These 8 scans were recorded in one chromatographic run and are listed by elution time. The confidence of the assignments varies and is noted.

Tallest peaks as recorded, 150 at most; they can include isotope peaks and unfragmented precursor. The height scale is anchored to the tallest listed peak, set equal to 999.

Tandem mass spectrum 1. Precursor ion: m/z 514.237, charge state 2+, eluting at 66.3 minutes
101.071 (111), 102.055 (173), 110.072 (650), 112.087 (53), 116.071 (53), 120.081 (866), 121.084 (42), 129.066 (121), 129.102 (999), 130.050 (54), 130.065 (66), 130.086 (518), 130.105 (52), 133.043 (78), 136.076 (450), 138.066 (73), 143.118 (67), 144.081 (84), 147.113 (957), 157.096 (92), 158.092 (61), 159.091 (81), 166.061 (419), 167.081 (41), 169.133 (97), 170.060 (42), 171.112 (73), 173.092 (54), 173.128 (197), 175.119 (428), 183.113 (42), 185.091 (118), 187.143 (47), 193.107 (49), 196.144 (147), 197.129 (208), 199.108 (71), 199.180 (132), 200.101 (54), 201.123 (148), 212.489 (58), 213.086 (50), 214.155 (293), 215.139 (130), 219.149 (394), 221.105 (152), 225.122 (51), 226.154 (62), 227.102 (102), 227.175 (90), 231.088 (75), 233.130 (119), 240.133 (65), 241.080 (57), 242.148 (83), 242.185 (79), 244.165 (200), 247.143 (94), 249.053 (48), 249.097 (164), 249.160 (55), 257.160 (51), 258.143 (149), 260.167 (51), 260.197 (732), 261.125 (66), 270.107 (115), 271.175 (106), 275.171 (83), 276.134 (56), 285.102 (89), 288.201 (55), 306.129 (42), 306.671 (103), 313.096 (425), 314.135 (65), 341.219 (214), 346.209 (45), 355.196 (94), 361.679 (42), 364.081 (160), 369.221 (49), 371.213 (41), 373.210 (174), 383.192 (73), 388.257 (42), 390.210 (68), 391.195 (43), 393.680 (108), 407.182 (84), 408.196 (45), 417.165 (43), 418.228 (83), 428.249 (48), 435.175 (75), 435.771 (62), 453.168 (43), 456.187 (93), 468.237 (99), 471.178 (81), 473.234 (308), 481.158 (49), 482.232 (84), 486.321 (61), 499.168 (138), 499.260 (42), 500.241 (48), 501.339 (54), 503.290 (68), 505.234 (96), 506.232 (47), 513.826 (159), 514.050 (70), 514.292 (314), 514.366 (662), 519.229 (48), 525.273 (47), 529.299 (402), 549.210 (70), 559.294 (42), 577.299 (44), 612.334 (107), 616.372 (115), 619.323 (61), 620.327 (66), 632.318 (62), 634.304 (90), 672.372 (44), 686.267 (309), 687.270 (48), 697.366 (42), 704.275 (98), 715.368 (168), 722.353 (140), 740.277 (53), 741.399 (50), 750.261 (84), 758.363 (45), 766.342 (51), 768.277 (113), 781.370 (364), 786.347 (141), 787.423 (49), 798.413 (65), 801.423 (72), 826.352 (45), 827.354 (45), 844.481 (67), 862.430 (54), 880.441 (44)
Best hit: (fo)-HM(ox)WPGDIK
Reliability: 90%
Alternative assignments: -
Share of listed intensity explained: 33%
Cleavages seen: 5 of 7
Peak identities:
129.102  y1-H2O
147.113  y1
260.197  y2
110.072  immonium H
130.086  y1-NH3
313.096  b2
166.061  b1
529.299  y5
249.097  b2-CH4SO
270.107  int(PGD)
768.277  b6
704.275  b6-CH4SO
505.234  parent-H2O 2+
456.187  int(WPGD)
285.102  a2
750.261  b6-H2O
159.091  immonium W
471.178  a3
242.185  y2-H2O
435.175  b3-CH4SO
138.066  a1
383.192  int(PGDI)
798.413  y7-CH4SO
740.277  a6
697.366  y6-H2O

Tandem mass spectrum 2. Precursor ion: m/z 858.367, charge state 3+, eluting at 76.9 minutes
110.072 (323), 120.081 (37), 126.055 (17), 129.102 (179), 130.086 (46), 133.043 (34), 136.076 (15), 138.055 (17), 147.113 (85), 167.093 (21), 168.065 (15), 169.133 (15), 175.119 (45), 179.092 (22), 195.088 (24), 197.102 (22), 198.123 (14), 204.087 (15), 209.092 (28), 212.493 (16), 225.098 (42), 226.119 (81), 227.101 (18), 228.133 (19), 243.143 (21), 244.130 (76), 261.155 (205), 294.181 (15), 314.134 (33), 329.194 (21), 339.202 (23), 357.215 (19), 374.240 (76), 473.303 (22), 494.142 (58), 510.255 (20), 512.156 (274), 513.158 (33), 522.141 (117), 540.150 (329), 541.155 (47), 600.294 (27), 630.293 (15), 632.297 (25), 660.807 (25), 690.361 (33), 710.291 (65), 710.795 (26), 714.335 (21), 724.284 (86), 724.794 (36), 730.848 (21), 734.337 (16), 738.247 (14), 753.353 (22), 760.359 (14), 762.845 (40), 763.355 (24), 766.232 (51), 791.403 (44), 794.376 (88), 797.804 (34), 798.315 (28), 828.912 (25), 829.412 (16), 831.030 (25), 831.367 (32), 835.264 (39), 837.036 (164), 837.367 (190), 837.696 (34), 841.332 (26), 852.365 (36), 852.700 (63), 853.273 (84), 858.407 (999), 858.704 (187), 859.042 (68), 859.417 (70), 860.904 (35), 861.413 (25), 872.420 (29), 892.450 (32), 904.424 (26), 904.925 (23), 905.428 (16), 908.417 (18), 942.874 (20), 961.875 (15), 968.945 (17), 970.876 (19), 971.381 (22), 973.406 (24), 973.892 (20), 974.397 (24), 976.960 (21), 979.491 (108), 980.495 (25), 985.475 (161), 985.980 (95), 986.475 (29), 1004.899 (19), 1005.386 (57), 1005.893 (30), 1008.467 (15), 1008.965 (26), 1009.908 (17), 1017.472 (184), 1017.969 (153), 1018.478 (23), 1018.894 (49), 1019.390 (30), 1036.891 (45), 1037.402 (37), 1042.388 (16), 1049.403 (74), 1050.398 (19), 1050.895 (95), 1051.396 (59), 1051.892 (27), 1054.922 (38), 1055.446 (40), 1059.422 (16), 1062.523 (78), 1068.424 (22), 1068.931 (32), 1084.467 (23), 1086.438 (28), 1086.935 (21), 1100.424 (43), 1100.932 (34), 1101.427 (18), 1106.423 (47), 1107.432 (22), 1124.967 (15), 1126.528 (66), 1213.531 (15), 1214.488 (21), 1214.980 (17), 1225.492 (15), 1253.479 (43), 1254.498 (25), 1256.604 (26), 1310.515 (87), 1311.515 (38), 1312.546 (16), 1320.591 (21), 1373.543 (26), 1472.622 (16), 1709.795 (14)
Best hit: C(pyrocam)GDSHPESPVGFGHM(ox)STTGC(cam)VLNK
Reliability: 70%
Alternative assignments: anything else - 30%
Peak identities:
540.150  b5
110.072  immonium H
512.156  a5
261.155  y2
837.367  parent-CH4SO 3+ 13C
1017.472  y19 2+
129.102  y1-H2O
837.036  parent-CH4SO 3+
985.475  y19-CH4SO 2+
1017.969  y19 2+ 13C
522.141  b5-H2O
979.491  y9
985.980  y19-CH4SO 2+ 13C
1050.895  b20 2+
1310.515  b13
724.284  b14 2+
147.113  y1
853.273  b8
1062.523  y10-CH4SO
244.130  y2-NH3
374.240  y3
1049.403  b10
1126.528  y10
852.700  parent-NH3 3+
1051.396  b20 2+ 13C
766.232  b7
1106.423  b11
541.155  b5 13C
130.086  y1-NH3
791.403  y7
1253.479  b12
1100.424  b21 2+
225.098  int(SH)
762.845  y14 2+
835.264  b8-H2O
1311.515  b13 13C
120.081  immonium F
852.365  parent-H2O 3+
860.904  y16 2+
837.696  parent-CH4SO 3+ 13C2
797.804  b15 2+
133.043  immonium C(cam)
1100.932  b21 2+ 13C
513.158  a5 13C
314.134  int(PES)
690.361  y6
892.450  y8
872.420  y17-CH4SO 2+
986.475  y19-CH4SO 2+ 13C2
209.092  int(PE-H2O)
1051.892  b20 2+ 13C2
600.294  y11-CH4SO 2+
1008.965  y19-NH3 2+
841.332  b16 2+
904.424  y17 2+
1256.604  y12-CH4SO
828.912  y16-CH4SO 2+
632.297  y11 2+
980.495  y9 13C
861.413  y16 2+ 13C
660.807  y12 2+
195.088  int(GH)
904.925  y17 2+ 13C
1018.478  y19 2+ 13C2
971.381  b19 2+ 13C
473.303  y4
1107.432  b11 13C
197.102  int(SH-CO)
243.143  y2-H2O
167.093  int(GH-CO)
1320.591  y12
730.848  y14-CH4SO 2+
510.255  int(PESPV)
970.876  b19 2+
357.215  y3-NH3
1050.398  b10 13C
228.133  int(LN)
1101.427  b21 2+ 13C2
227.101  int(PE)
968.945  y18 2+
905.428  y17 2+ 13C2
734.337  y13 2+
829.412  y16-CH4SO 2+ 13C
1225.492  a12
1008.467  y19-H2O 2+
961.875  b19-H2O 2+
738.247  a7

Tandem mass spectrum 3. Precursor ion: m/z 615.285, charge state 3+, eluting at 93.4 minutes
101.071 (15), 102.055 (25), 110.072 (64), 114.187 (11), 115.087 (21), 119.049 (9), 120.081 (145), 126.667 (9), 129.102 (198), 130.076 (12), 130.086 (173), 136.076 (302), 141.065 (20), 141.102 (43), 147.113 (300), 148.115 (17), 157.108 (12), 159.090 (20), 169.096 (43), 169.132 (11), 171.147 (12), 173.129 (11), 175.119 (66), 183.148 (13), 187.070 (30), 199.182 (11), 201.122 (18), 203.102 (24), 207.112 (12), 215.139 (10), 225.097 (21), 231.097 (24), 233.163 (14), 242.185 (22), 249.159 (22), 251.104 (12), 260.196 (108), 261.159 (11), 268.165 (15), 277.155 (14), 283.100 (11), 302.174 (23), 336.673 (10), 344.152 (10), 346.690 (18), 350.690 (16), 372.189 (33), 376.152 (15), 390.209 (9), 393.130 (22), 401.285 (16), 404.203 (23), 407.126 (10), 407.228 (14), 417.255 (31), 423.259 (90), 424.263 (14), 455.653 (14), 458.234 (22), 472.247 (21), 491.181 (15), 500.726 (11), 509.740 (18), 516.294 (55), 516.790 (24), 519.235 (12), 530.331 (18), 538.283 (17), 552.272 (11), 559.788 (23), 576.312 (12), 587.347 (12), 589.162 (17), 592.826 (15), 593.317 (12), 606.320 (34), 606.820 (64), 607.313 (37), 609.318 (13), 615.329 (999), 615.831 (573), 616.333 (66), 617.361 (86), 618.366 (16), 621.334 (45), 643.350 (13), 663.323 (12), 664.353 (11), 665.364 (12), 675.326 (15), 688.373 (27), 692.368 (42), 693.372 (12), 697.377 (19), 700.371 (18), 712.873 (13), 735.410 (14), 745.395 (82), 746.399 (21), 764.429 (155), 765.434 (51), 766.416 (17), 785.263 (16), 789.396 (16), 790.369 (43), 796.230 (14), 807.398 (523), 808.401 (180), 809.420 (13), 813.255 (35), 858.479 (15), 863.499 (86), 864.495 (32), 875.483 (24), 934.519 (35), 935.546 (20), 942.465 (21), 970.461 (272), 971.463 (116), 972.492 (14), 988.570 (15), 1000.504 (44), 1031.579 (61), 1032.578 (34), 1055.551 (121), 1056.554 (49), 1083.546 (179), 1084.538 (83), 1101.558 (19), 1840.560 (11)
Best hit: ADNC(triox)HSHPAVFSEILR
Reliability: 85%
Alternative assignments: anything else - 15%
Share of listed intensity explained: 16%
Cleavages seen: 10 of 15
Species: Mus musculus
Peak identities:
764.429  y6
120.081  immonium F
617.361  y5
863.499  y7
175.119  y1
110.072  immonium H
1031.579  y9
516.294  y9 2+
765.434  y6 13C
813.255  b7
934.519  y8
1032.578  y9 13C
864.495  y7 13C
187.070  b2
688.373  y12-NH3 2+
102.055  immonium E
530.331  y4
589.162  b5
618.366  y5 13C
785.263  a7
401.285  y3
491.181  b9 2+
268.165  int(PAV)
455.653  b8 2+
796.230  b7-NH3
157.108  y1-H2O
576.312  y10-NH3 2+
283.100  b3-H2O
407.126  b7 2+

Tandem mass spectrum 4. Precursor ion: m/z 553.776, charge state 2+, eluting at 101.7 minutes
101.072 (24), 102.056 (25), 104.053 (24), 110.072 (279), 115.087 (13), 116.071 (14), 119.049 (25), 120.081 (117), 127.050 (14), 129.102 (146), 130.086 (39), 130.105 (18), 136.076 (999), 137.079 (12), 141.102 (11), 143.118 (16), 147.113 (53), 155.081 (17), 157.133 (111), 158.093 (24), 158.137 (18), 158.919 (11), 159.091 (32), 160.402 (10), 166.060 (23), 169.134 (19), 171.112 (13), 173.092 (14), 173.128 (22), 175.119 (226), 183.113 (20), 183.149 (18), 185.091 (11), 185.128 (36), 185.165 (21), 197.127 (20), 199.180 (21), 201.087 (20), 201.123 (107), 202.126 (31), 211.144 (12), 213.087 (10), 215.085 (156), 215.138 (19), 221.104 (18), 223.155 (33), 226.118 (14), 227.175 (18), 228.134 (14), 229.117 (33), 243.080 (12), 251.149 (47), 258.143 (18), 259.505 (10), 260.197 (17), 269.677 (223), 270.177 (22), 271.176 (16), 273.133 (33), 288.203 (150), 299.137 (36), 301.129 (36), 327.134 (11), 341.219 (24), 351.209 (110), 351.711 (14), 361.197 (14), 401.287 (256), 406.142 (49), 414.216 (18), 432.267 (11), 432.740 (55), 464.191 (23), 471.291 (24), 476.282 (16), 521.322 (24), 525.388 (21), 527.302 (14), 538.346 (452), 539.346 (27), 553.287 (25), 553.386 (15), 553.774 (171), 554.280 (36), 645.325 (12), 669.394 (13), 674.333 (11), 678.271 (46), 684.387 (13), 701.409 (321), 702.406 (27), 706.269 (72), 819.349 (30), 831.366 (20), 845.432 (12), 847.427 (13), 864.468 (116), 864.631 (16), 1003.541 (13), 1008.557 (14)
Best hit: C(pyrocam)VYYHILR
Reliability: 70%
Alternative assignments: anything else - 30%
Peak identities:
136.076  immonium Y
538.346  y4
701.409  y5
110.072  immonium H
401.287  y3
175.119  y1
269.677  y4 2+
553.774  parent 2+
215.085  a2
288.203  y2
864.468  y6
351.209  y5 2+
706.269  b5
432.740  y6 2+
406.142  b3
251.149  int(HI)
678.271  a5
301.129  int(YH)
299.137  int(YY-CO)
554.280  parent 2+ 13C
273.133  int(YH-CO)
223.155  int(HI-CO)
819.349  b6
539.346  y4 13C
702.406  y5 13C
158.093  y1-NH3
521.322  y4-NH3
464.191  int(YYH)
270.177  y4 2+ 13C
199.180  int(IL-CO)
227.175  int(IL)
414.216  int(YHI)
271.176  y2-NH3
351.711  y5 2+ 13C
684.387  y5-NH3
243.080  b2
137.079  immonium Y 13C
327.134  int(YY)

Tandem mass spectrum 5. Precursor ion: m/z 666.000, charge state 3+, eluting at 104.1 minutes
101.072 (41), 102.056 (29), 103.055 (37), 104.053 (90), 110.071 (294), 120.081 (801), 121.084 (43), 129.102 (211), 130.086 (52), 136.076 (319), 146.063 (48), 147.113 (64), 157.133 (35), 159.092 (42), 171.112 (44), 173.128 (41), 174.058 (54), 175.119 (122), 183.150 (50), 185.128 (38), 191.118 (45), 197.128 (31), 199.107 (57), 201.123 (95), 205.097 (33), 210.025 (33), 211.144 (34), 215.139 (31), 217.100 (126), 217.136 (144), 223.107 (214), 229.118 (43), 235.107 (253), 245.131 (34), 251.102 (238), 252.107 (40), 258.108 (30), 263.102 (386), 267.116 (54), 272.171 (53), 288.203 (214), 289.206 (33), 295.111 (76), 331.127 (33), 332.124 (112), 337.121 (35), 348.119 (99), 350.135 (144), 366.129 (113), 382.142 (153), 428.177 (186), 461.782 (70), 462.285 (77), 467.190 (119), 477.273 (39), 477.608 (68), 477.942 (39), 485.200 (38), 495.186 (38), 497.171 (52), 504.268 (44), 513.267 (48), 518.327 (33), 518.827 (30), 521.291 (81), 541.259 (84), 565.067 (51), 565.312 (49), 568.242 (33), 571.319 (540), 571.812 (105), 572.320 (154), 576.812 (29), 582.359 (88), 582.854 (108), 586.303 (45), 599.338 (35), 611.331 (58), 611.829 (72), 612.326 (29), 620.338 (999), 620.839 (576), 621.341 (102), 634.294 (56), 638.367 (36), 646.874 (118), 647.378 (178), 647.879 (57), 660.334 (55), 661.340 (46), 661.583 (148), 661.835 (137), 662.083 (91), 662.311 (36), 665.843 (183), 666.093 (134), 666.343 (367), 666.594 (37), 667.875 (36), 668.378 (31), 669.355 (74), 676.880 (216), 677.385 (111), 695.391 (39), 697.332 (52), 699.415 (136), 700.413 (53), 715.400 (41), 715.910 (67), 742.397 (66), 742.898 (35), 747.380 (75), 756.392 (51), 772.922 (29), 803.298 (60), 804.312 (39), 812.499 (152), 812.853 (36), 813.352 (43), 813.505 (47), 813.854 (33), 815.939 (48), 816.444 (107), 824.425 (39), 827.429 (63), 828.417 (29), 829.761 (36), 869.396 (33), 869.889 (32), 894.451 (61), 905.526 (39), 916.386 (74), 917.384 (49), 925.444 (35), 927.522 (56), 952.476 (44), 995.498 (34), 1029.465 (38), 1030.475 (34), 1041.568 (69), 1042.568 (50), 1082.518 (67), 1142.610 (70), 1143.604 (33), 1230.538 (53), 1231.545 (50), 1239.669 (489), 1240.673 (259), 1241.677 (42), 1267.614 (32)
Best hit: FDSYMIPTNDLKPGELR
Reliability: 99%
Alternative assignments: -
Share of listed intensity explained: 62%
Cleavages seen: 13 of 16
Peak identities:
620.338  y11 2+
120.081  immonium F
620.839  y11 2+ 13C
571.319  y5
1239.669  y11
263.102  b2
136.076  immonium Y
1240.673  y11 13C
235.107  a2
251.102  int(SY)
676.880  y12 2+
288.203  y2
223.107  int(SY-CO)
428.177  int(PTND)
572.320  y5 13C
382.142  int(SYM)
812.499  y7
217.136  int(MI-CO)
350.135  b3
699.415  y6
175.119  y1
366.129  int(DSY)
332.124  b3-H2O
677.385  y12 2+ 13C
571.812  y10 2+
621.341  y11 2+ 13C2
348.119  int(DSY-H2O)
201.123  int(DL-CO)
104.053  immonium M
541.259  int(PTNDL)
521.291  y9 2+
295.111  int(YM)
669.355  int(PTNDLK)
611.829  y11-NH3 2+
1142.610  y10
1041.568  y9
742.397  y13 2+
611.331  y11-H2O 2+
199.107  int(PT)
927.522  y8
267.116  int(YM-CO)
700.413  y6 13C
497.171  int(DSYM)
1042.568  y9 13C
183.150  int(IP-CO)
813.505  y7 13C
171.112  int(PT-CO)
229.118  int(DL)
121.084  immonium F 13C
1241.677  y11 13C2
252.107  int(SY) 13C
495.186  b4-H2O
667.875  y12-H2O 2+
742.898  y13 2+ 13C
245.131  int(MI)
211.144  int(IP)
1143.604  y10 13C
289.206  y2 13C
331.127  int(TND)
668.378  y12-H2O 2+ 13C
102.056  immonium E
612.326  y11-NH3 2+ 13C

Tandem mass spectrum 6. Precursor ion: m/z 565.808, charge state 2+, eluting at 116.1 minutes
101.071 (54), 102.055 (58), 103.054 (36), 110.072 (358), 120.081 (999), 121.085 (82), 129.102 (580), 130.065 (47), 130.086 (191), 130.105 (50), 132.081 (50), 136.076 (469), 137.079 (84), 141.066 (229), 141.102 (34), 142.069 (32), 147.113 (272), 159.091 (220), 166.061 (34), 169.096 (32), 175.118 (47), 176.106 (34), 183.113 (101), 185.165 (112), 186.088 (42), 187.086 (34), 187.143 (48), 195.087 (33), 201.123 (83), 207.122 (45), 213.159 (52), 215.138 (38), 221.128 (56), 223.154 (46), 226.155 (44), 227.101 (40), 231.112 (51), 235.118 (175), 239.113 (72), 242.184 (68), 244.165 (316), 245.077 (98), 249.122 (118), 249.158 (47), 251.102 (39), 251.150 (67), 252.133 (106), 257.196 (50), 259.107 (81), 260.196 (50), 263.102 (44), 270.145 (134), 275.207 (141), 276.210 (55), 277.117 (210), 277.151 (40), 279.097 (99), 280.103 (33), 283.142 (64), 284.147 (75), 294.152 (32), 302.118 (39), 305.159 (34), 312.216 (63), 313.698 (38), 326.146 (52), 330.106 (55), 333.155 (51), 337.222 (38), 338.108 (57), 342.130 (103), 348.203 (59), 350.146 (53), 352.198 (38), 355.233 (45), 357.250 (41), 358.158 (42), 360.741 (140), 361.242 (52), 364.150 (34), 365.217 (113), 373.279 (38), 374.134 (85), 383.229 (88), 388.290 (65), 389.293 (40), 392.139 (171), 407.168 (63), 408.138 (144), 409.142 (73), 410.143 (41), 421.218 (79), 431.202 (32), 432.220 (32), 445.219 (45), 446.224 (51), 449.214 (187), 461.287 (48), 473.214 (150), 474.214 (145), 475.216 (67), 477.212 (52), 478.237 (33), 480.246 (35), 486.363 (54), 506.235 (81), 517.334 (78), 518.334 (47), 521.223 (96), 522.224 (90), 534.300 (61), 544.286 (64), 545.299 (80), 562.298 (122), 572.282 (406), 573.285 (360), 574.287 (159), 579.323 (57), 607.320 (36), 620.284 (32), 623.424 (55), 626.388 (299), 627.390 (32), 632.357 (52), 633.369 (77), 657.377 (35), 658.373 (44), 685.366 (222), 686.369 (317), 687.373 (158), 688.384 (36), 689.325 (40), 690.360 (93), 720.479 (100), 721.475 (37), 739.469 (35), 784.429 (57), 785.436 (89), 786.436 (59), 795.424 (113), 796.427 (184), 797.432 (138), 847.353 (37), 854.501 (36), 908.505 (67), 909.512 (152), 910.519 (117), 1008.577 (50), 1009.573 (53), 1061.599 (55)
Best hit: (fo)-TFDLPATIPK
Reliability: 60%
Alternative assignments: T(fo)FDLPATIPK - 20%; anything else - 20%
These differ only in where the modification sits.
Peak identities (top candidate):
120.081  immonium F
129.102  y1-H2O
244.165  y2
626.388  y6
147.113  y1
277.117  b2
130.086  y1-NH3
392.139  b3
270.145  int(PAT)
249.122  a2
252.133  int(PAT-H2O)
383.229  int(LPAT)
374.134  b3-H2O
121.085  immonium F 13C
259.107  b2-H2O
102.055  a1
130.105  y1-H2O 13C
226.155  y2-H2O
357.250  y3
313.698  y6 2+
854.501  y8
739.469  y7
364.150  a3
627.390  y6 13C

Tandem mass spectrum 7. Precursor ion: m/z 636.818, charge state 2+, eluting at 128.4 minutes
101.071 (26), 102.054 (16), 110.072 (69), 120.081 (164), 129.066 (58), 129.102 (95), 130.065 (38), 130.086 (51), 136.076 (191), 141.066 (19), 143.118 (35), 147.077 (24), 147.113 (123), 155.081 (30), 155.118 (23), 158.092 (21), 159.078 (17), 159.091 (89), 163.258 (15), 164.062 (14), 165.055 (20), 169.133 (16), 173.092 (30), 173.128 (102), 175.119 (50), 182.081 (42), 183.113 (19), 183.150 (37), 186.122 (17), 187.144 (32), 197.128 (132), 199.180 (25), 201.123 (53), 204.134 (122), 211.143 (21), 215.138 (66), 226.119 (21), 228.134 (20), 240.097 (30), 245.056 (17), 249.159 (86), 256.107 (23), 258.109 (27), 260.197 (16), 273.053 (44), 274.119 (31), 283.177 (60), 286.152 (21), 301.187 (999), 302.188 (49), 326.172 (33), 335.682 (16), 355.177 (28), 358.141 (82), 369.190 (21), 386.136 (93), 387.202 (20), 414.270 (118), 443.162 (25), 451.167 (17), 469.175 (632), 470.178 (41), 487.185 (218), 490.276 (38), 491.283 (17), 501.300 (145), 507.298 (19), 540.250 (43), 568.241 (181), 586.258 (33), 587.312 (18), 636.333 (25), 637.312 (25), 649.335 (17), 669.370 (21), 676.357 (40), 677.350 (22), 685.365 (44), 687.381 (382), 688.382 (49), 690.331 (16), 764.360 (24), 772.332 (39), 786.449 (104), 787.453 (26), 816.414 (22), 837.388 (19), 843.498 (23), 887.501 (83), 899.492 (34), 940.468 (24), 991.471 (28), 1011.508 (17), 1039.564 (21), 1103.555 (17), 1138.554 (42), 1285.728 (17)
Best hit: C(pyrocam)EITVWSLPGK
Reliability: 75%
Alternative assignments: anything else - 25%
Peak identities:
301.187  y3
469.175  b4-H2O
687.381  y6
487.185  b4
568.241  b5-H2O
501.300  y5
197.128  int(IT-H2O)
147.113  y1
204.134  y2
414.270  y4
786.449  y7
173.128  int(TV-CO)
129.102  y1-H2O
386.136  b3
159.091  immonium W
887.501  y8
358.141  a3
215.138  int(IT)
283.177  y3-H2O
201.123  int(TV)
130.086  y1-NH3
688.382  y6 13C
302.188  y3 13C
273.053  b2
470.178  b4-H2O 13C
772.332  b6
183.150  int(LP-CO)
586.258  b5
187.144  int(IT-CO)
274.119  int(WS)
155.081  int(PG)
787.453  y7 13C
256.107  int(WS-H2O)
669.370  y6-H2O
369.190  int(TVW-H2O)
286.152  int(VW)
211.143  int(LP)
387.202  int(TVW)
183.113  int(TV-H2O)
186.122  y2-H2O
245.056  a2
335.682  y6-NH3 2+
102.054  immonium E

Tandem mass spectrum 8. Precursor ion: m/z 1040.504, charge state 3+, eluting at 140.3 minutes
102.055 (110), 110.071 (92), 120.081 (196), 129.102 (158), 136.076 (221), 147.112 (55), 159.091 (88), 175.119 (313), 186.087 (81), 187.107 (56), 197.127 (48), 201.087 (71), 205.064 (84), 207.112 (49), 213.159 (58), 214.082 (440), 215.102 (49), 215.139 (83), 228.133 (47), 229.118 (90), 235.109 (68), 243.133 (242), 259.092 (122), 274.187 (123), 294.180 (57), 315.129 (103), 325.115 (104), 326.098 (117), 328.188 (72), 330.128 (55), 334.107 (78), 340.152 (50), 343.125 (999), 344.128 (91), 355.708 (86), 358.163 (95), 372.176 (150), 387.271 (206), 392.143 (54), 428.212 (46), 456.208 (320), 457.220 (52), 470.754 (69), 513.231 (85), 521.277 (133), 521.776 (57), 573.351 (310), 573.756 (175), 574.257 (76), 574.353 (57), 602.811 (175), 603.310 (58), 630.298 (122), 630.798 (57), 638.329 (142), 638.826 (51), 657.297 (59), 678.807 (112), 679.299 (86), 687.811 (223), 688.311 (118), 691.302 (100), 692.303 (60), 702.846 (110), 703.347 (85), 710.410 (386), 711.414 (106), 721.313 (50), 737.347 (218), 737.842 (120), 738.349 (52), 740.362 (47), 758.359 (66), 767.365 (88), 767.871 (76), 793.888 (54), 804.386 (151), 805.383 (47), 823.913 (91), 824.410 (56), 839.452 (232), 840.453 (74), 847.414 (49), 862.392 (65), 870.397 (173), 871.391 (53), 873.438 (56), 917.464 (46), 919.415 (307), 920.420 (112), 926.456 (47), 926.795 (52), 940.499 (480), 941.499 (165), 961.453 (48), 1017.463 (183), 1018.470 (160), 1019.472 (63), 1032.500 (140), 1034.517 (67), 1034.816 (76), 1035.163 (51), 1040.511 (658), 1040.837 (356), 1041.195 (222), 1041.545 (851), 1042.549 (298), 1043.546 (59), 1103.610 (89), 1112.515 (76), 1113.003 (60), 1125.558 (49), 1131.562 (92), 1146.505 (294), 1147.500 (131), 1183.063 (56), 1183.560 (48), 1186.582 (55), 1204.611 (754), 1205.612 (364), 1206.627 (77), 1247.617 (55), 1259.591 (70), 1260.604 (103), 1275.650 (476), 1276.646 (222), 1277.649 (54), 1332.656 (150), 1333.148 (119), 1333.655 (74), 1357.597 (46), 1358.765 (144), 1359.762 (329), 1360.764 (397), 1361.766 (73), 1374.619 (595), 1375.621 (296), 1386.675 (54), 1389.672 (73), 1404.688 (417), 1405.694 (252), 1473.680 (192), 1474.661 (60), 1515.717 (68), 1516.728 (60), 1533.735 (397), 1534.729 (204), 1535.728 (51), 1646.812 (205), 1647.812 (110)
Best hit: (fo)-NAEIGNKDFELDVLEEAYTTEHWLVR
Reliability: 80%
Alternative assignments: anything else - 20%
Peak identities:
343.125  b3
1204.611  y9
1374.619  b12
940.499  y7
1275.650  y10
214.082  b2
1404.688  y11
1533.735  y12
710.410  y5
1205.612  y9 13C
456.208  b4
175.119  y1
573.351  y4
1375.621  b12 13C
1146.505  b10
1405.694  y11 13C
243.133  int(EI)
839.452  y6
687.811  b12 2+
1276.646  y10 13C
136.076  immonium Y
737.347  b13 2+
387.271  y3
1646.812  y13
1534.729  y12 13C
120.081  immonium F
1473.680  b13
1017.463  b9
602.811  y9 2+
573.756  b10 2+
870.397  b8
941.499  y7 13C
1018.470  b9 13C
1332.656  y22 2+
372.176  int(LEE)
638.329  y10 2+
521.277  y8 2+
1147.500  b10 13C
274.187  y2
259.092  int(EE)
630.298  b11 2+
1333.148  y22 2+ 13C
688.311  b12 2+ 13C
326.098  b3-NH3
678.807  b12-H2O 2+
102.055  immonium E
702.846  y11 2+
1647.812  y13 13C
711.414  y5 13C
325.115  b3-H2O
1260.604  b11 13C
315.129  a3
358.163  int(ELD)
110.071  immonium H
344.128  b3 13C
823.913  y13 2+
229.118  int(LD)
159.091  immonium W
767.365  y12 2+
355.708  y5 2+
679.299  b12-NH3 2+
513.231  b5
703.347  y11 2+ 13C
215.139  int(EI-CO)
186.087  a2
767.871  y12 2+ 13C
574.257  b10 2+ 13C
840.453  y6 13C
1333.655  y22 2+ 13C2
328.188  int(LDV)
201.087  int(AE)
1259.591  b11
470.754  y7 2+
235.109  int(AY)
1515.717  y12-H2O
758.359  y12-H2O 2+
1019.472  b9 13C2
1516.728  y12-H2O 13C
603.310  y9 2+ 13C
213.159  int(VL)
630.798  b11 2+ 13C
521.776  y8 2+ 13C
574.353  y4 13C
873.438  y14 2+
824.410  y13 2+ 13C
187.107  int(DV-CO)
1183.063  y19 2+
330.128  int(EEA)
793.888  b14 2+
392.143  int(DFE)
1277.649  y10 13C2
1386.675  y11-H2O
1535.728  y12 13C2
638.826  y10 2+ 13C
340.152  int(ELD-H2O)
1125.558  y18 2+
207.112  int(AY-CO)
215.102  int(DV)
1183.560  y19 2+ 13C
1357.597  b12-NH3
428.212  a4

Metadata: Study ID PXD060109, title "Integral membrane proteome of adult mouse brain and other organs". The analysed material came from Mus musculus. Membrane preparations extracted with 100 mM Na2CO3 pH 11, pellets solubilized in ComplexioLyte91, short SDS-PAGE, in-gel tryptic digestion; nanoLC C18 reversed-phase, LTQ Orbitrap XL (also Q Exactive HF-X), label-free quantification. Sample details: genotype: wild type; material: spleen; extract: integral membrane fraction (carbonate-extracted); time: adult. Protein cleavage by trypsin.